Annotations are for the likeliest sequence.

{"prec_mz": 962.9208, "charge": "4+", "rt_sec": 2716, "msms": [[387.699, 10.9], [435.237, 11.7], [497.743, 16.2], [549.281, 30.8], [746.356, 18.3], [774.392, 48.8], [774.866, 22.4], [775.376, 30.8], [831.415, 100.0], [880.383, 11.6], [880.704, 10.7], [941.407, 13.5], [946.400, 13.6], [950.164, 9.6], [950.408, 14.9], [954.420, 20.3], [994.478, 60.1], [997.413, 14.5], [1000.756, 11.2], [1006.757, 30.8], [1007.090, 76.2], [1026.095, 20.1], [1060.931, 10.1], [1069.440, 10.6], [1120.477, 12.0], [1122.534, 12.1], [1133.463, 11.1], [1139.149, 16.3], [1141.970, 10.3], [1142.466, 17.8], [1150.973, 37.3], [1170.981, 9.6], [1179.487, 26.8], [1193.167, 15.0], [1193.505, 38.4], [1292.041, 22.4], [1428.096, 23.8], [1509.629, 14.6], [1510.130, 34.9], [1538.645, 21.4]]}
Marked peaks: 435.24 is y3 | 549.28 is y5 | 774.39 is y7 | 387.70 is y7++ | 831.42 is y8 | 994.48 is y9 | 497.74 is y9++ | 1122.53 is y10 | 746.36 is y14++ | 774.87 is y15++ | 880.38 is b17++ | 997.41 is b19++ | 1069.44 is b21++ | 1150.97 is b22++ | 1179.49 is b23++ | 1292.04 is b25++ | 1428.10 is b28++ | 1509.63 is b29++ | 1060.93 is b21-NH3++ | 1141.97 is b22-H2O++ | 1142.47 is b22-NH3++ | 1170.98 is b23-NH3++ | 1510.13 is b29++ 13C
Candidates: {"QPSGGQM(ox)HSGVGSYQQNSM(ox)GSYGPQGSQYGPQGGYPR": 0.90}
Modified residues: oxidation on M7 and oxidation on M19
Monoisotopic mass: 3847.6339 Da
Explained intensity: 61%
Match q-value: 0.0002
Species: Mus musculus
Precursor neutral mass: 3847.654 Da
Stretches of unproven order: Q1-N17, S18-M19, G20-S21, P24-Q25, G26-S27, P31-Q32, Y35-R37

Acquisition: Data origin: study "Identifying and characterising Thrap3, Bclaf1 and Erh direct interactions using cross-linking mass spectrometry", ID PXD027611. Sample organism: Mus musculus. The protein sample was treated with trypsin for digestion. MS instrument: Orbitrap Fusion Lumos | fragmentation: CID.